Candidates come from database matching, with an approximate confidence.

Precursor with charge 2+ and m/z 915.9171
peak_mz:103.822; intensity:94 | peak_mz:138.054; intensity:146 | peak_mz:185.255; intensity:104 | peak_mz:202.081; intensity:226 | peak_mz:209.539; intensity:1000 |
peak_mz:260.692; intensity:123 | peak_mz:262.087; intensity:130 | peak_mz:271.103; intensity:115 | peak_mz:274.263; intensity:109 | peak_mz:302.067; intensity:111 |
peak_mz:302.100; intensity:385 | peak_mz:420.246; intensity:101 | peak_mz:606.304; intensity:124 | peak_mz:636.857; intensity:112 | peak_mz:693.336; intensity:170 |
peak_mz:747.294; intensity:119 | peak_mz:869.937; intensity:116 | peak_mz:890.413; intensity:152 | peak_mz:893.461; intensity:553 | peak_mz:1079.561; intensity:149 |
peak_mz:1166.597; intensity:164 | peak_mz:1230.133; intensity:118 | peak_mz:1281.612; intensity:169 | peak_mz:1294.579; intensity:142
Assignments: y4 at 420.246 | y6 at 606.304 | y7 at 693.336 | y9 at 893.461 | y11 at 1079.561 | y12 at 1166.597 | y13 at 1281.612 | b2 at 202.081 | b3-18 at 271.103
Assignment: NSSSSSDSSVSLSADSSVK
Confidence: fairly high, 90%
Competing matches: none in contention
PTMs: none
Elemental formula: C70H119N21O36
Theoretical neutral mass: 1829.8127 Da
Mass error: +3.8 ppm
Intensity explained: 37%
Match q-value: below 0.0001
Protein's organism: Liquorilactobacillus hordei
Neutral mass: 1829.820 Da
Order not shown by the fragments: N1-S2, S9-V10, S11-L12, A14-D15, S16-K19

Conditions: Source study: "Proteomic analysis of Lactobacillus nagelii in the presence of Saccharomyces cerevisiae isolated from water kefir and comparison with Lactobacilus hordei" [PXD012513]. Experimental condition: organism: Liquorilactobacillus hordei; strain: TMW 1.1822; material: whole culture cells; treatment: none (single culture); time: 10 hour; medium: water kefir medium. Digestion was done with trypsin. Spectra were recorded on Q Exactive HF using HCD fragmentation.